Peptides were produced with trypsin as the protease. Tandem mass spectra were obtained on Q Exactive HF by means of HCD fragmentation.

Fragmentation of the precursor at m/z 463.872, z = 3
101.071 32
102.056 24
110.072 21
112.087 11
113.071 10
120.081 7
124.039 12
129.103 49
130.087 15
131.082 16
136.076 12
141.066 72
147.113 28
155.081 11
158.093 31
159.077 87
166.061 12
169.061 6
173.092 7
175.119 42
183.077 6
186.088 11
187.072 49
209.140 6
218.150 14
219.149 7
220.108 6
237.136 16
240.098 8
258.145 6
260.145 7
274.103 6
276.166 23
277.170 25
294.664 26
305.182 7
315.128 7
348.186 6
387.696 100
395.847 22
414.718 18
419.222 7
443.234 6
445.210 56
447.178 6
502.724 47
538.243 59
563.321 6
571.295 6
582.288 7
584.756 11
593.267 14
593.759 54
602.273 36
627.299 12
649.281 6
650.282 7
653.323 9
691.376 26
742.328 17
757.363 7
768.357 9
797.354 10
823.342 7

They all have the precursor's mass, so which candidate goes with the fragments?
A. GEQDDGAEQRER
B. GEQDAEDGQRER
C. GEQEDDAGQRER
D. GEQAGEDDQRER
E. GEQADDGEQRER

E

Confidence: 0.99
Peak identities:
  175.119 y1
  294.664 y4++
  387.696 y6++
  445.210 y7++
  502.724 y8++
  538.243 y9++
  602.273 y10++
  187.072 b2
  315.128 b3
  158.093 y1-NH3
  443.234 y3-NH3
  571.295 y4-NH3
  757.363 y6-NH3
  593.267 y10-H2O++
  593.759 y10-NH3++
  169.061 b2-H2O
  159.077 a2
  101.071 immonium Q
  102.056 immonium E
  112.087 immonium R-NH3